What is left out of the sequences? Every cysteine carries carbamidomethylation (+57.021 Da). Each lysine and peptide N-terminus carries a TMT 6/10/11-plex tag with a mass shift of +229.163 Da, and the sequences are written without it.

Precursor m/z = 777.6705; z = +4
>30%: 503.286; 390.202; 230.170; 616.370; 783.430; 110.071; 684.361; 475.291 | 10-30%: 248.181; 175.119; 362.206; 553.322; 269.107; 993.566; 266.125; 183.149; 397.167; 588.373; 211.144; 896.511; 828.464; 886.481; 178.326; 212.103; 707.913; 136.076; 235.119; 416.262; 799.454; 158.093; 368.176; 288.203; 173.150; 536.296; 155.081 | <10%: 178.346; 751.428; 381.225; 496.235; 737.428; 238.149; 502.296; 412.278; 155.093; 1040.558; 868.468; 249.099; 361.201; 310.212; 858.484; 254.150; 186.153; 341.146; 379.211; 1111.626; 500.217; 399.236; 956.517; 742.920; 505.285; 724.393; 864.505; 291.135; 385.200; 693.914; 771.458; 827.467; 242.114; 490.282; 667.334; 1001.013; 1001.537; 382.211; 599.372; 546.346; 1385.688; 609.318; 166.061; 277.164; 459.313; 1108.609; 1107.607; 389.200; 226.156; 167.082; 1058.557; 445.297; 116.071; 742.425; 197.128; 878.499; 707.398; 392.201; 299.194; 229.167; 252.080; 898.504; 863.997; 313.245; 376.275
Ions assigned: 175.119 = y1 | 288.203 = y2 | 416.262 = y3 | 553.322 = y4 | 277.164 = y4^2 | 684.361 = y5 | 783.430 = y6 | 896.511 = y7 | 993.566 = y8 | 1107.607 = y9 | 390.202 = b1 | 503.286 = b2 | 616.370 = b3 | 827.467 = b5 | 956.517 = b6 | 707.913 = b8^2 | 751.428 = b9^2 | 828.464 = b11^2 | 158.093 = y1-17 | 399.236 = y3-17 | 536.296 = y4-17 | 667.334 = y5-17 | 742.425 = b9-18^2 | 742.920 = b9-17^2 | 362.206 = a1 | 475.291 = a2 | 588.373 = a3 | 155.081 = PG internal | 183.149 = IP-28 internal | 211.144 = IP internal | 212.103 = PN internal | 242.114 = SPG internal | 254.150 = PGV internal | 266.125 = HQ internal | 269.107 = MH internal | 310.212 = PLV internal | 341.146 = PNE internal | 368.176 = VMH internal | 379.211 = HQL internal | 397.167 = MHQ internal | 445.297 = KS internal | 459.313 = TK internal | 496.235 = VMHQ internal | 500.217 = PGVMD internal | 546.346 = TKS internal | 599.372 = KSPG internal | 799.454 = PNETK internal | 886.481 = PNETKS internal | 110.071 = imm H | 230.170 = intact tag | 1108.609 = y9 M+1
Matches:
#1 CIIPNETKSPGVMDNPLVMHQLR [99%]
Calculated mass: 3106.6495 Da; Precursor error: +1.1 ppm; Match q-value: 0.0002; Source protein: Myosin-7 (MYH7, P12883); Residues: 672-694; Residues the ladder does not order: P4-N5, T7-K8, P10-G11, V12-D14

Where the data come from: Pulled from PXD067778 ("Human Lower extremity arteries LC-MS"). Sample organism: Homo sapiens. The study screens proteins in lower extremity arteries from patients with type 2 diabetes and from non-diabetic controls to find therapeutic targets for diabetic vascular complications. Three diabetic and three control artery samples, obtained at amputation, were labelled with a 6-plex TMT and measured together in repeated injections. Sample details: material: lower extremity artery. Protease for the digest: trypsin. Mass spectrometer TripleTOF 5600, fragmentation HCD.